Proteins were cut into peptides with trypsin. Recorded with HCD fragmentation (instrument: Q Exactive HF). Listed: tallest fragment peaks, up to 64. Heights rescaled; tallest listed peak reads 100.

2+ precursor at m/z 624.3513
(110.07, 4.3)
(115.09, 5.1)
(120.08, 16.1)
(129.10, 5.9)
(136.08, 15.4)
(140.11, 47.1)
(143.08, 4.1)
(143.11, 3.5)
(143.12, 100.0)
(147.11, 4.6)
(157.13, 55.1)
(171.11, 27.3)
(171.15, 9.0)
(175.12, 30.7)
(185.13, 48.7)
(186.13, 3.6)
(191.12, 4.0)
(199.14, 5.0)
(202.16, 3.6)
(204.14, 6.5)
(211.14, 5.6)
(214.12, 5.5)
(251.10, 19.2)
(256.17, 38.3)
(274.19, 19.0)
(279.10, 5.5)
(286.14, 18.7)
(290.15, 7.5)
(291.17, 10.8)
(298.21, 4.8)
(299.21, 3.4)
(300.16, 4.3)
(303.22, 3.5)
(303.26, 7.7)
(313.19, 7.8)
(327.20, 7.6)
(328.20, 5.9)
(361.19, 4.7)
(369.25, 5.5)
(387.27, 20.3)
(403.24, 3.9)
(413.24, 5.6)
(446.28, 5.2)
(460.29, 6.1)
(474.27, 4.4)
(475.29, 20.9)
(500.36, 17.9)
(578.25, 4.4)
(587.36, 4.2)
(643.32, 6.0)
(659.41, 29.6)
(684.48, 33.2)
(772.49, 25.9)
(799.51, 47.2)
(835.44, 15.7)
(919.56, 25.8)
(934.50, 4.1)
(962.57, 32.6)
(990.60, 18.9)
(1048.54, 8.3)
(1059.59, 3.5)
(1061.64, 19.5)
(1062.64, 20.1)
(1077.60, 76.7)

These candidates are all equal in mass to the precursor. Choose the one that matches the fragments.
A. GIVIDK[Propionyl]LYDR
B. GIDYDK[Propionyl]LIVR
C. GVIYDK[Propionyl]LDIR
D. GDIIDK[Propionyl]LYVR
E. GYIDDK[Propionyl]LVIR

B. Ion matches (b and y): 4 for A, 10 for B, 2 for C, 4 for D and 5 for E.

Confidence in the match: 90%
Peaks accounted for:
136.08,immonium Y
143.12,a(2)
171.11,b(2)
175.12,y(1)
251.10,int DY-CO
274.19,y(2)
279.10,int DY
286.14,b(3)
298.21,int K[Propionyl]L
300.16,int DK[Propionyl]
387.27,y(3)
413.24,int DK[Propionyl]L
500.36,y(4)
578.25,int DYDK[Propionyl]
684.48,y(5)
799.51,y(6)
962.57,y(7)
1059.59,y(8)-H2O
1077.60,y(8)